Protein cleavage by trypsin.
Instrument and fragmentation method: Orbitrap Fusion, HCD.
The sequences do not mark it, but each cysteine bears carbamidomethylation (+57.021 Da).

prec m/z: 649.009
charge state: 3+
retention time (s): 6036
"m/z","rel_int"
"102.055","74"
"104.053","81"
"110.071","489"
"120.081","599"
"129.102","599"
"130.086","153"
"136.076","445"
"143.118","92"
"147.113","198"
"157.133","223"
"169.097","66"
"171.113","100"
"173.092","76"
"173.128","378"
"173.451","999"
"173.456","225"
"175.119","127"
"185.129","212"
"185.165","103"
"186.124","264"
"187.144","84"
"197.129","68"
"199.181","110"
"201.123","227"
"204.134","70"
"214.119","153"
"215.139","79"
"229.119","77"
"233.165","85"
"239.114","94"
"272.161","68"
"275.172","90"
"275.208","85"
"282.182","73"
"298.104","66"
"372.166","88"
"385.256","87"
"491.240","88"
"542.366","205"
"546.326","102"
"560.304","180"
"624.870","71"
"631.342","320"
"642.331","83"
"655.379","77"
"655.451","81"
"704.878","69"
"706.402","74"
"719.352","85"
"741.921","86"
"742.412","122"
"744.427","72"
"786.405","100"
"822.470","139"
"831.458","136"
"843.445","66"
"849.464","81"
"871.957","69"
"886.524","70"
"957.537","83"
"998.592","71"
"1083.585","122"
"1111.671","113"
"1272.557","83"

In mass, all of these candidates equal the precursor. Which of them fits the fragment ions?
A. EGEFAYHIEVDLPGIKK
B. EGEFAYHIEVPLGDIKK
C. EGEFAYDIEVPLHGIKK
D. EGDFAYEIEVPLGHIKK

Option A. b and y ions matched to peaks: 9 for A, 7 for B, 5 for C and 3 for D.

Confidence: 99%
Fragment assignments: 147.113 is y1, 275.208 is y2, 542.366 is y5, 655.451 is y6, 998.592 is y9, 1111.671 is y10, 624.870 is y11 2+, 706.402 is y12 2+, 741.921 is y13 2+, 129.102 is y1-H2O, 130.086 is y1-NH3, 298.104 is b3-H2O, 1272.557 is b11-H2O, 102.055 is a1, 372.166 is int. AYH, 110.071 is immonium H, 120.081 is immonium F, 136.076 is immonium Y